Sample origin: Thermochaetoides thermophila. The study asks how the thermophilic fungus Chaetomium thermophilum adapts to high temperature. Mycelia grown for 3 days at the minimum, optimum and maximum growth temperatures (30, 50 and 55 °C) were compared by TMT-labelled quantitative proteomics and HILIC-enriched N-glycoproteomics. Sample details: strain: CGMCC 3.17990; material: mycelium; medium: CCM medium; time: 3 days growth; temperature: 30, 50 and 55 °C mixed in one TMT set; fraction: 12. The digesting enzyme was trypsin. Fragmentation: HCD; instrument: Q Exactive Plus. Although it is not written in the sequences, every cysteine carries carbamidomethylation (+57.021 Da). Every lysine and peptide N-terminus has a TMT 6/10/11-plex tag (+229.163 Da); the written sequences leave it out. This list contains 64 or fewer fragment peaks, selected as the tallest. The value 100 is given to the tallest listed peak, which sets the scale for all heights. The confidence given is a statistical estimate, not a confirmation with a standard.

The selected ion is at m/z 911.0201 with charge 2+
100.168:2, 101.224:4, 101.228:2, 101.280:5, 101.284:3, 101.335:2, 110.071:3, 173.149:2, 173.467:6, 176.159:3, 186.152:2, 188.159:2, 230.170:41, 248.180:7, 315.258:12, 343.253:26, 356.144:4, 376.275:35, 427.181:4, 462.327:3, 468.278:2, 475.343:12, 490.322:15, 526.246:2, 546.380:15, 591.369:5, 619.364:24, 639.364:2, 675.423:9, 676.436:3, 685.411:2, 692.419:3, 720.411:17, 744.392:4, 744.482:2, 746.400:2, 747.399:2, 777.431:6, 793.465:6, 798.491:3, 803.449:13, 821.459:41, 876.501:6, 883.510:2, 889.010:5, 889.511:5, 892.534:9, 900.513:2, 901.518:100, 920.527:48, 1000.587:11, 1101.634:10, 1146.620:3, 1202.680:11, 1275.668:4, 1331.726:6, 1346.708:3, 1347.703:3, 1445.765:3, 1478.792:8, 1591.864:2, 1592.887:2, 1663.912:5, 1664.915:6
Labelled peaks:
376.28,y1+
475.34,y2+
546.38,y3+
675.42,y4+
901.52,y6+
1000.59,y7+
1101.63,y8+
1202.68,y9+
1331.73,y10+
1478.79,y11+
343.25,b1+
490.32,b2+
619.36,b3+
720.41,b4+
821.46,b5+
920.53,b6+
1146.62,b8+
1275.67,b9+
1346.71,b10+
1445.77,b11+
883.51,y6-H2O+
803.45,b5-H2O+
315.26,a1+
462.33,a2+
591.37,a3+
692.42,a4+
793.47,a5+
892.53,a6+
356.14,PEE internal
427.18,PEEA internal
526.25,PEEAV internal
230.17,intact tag
1347.70,b10+ isotope
Potential peptides:
  LFETTVPEEAVK | confident
Theoretical neutral mass: 1820.0337 Da
Precursor error: -4.4 ppm
Matched intensity: 83%
Cleavages seen: 10 of 11
Stretches of unproven order: P7-E8